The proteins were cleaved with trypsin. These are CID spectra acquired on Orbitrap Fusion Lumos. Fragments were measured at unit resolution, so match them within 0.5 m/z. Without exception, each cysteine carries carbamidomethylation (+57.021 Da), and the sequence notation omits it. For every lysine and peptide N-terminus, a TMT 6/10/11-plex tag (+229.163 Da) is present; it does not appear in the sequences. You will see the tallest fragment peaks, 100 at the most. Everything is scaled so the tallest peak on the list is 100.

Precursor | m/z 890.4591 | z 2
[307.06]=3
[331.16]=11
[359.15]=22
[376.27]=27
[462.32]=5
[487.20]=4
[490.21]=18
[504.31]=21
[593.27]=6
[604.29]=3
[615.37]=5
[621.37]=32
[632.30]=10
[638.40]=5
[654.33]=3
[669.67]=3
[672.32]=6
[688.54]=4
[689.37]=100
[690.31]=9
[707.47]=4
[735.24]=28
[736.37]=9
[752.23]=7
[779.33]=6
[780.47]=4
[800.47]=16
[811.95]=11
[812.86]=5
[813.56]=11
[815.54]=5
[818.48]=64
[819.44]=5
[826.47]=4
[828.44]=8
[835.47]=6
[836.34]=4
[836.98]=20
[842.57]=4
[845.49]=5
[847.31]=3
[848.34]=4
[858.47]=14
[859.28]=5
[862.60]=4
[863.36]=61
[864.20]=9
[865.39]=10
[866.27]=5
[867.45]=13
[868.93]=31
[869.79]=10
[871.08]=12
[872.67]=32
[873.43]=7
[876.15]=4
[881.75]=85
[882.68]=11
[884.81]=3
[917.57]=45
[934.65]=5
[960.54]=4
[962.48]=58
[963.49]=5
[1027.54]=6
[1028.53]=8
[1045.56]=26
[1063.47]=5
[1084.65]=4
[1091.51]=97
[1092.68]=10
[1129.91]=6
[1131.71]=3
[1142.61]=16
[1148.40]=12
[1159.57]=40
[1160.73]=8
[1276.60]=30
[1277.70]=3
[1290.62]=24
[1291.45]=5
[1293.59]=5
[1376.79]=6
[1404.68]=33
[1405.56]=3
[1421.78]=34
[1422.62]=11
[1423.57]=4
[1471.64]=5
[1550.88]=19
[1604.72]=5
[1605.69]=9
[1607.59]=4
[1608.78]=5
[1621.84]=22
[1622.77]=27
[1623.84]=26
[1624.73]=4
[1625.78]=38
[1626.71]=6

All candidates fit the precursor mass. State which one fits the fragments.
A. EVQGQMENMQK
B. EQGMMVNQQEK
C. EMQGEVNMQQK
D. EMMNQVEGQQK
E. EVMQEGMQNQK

EMMNQVEGQQK, option D.

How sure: 0.99
Fragment assignments:
331.16	a1
359.15	b1
376.27	y1
462.32	a2
490.21	b2
504.31	y2
593.27	a3
604.29	b3-NH3
615.37	y3-NH3
621.37	b3
632.30	y3
672.32	y4-NH3
689.37	y4
690.31	y4 iso1
707.47	a4
735.24	b4
736.37	b4 iso1
800.47	y5-H2O
818.48	y5
819.44	y5 iso1
835.47	a5
845.49	b5-H2O
863.36	b5
864.20	b5 iso1
881.75	precursor-H2O²⁺
917.57	y6
962.48	b6
963.49	b6 iso1
1027.54	y7-H2O
1028.53	y7-NH3
1045.56	y7
1063.47	a7
1091.51	b7
1092.68	b7 iso1
1142.61	y8-NH3
1148.40	b8
1159.57	y8
1160.73	y8 iso1
1276.60	b9
1277.70	b9 iso1
1290.62	y9
1291.45	y9 iso1
1404.68	b10
1405.56	b10 iso1
1421.78	y10
1422.62	y10 iso1